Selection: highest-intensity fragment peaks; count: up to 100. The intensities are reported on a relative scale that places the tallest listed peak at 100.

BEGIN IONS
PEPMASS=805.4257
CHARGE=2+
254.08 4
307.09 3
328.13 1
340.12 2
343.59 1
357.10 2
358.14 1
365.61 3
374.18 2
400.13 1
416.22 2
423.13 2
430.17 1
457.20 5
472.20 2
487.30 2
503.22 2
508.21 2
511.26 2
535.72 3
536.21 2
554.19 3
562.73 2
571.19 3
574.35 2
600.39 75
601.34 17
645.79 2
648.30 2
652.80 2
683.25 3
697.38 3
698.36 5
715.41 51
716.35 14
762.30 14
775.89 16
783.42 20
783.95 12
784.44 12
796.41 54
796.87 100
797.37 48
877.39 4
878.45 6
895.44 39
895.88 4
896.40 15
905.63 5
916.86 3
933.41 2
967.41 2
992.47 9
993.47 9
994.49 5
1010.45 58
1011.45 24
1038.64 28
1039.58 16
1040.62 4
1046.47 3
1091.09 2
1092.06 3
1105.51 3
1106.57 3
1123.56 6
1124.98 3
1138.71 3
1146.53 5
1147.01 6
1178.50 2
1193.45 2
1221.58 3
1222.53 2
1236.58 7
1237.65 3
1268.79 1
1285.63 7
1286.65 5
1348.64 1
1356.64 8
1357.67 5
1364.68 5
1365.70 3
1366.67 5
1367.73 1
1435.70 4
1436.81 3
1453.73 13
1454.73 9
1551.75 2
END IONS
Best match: RPAPATWDDLLQAR
How sure: 0.99
Mods: none
Molecular formula: C71H112N22O21
Monoisotopic mass: 1608.8372 Da
Cleavages seen: 8 of 13
Observed mass: 1608.837 Da
Peaks accounted for: parent-18^2+ (796.87); y(5) (600.39); b(9) (1010.45); y(6) (715.41); b(8) (895.44); b(9) isotope (1011.45); y(5) isotope (601.34); y(6) isotope (716.35); b(7)-18 (762.30); y(13) (1453.73); y(13) isotope (1454.73); b(9)-17 (993.47); b(9)-18 (992.47); y(12) (1356.64); y(11) (1285.63); b(11) (1236.58); b(8)-17 (878.45); b(10) (1123.56); y(11) isotope (1286.65); y(6)-17 (698.36); b(12) (1364.68); y(12) isotope (1357.67); b(9)-17 isotope (994.49); b(8)-18 (877.39); b(2) (254.08); y(6)-18 (697.38); b(3)-18 (307.09); b(10)-18 (1105.51); b(11) isotope (1237.65); b(12) isotope (1365.70); y(3) (374.18); y(4) (487.30)

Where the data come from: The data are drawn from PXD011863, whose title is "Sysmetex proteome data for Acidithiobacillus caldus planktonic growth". Source organism: Acidithiobacillus caldus. Sample details: material: planktonic cells. The enzyme used for digestion was trypsin. The mass spectrometer was LTQ Orbitrap Elite. Low-resolution MS/MS; allow 0.5 m/z on fragment masses.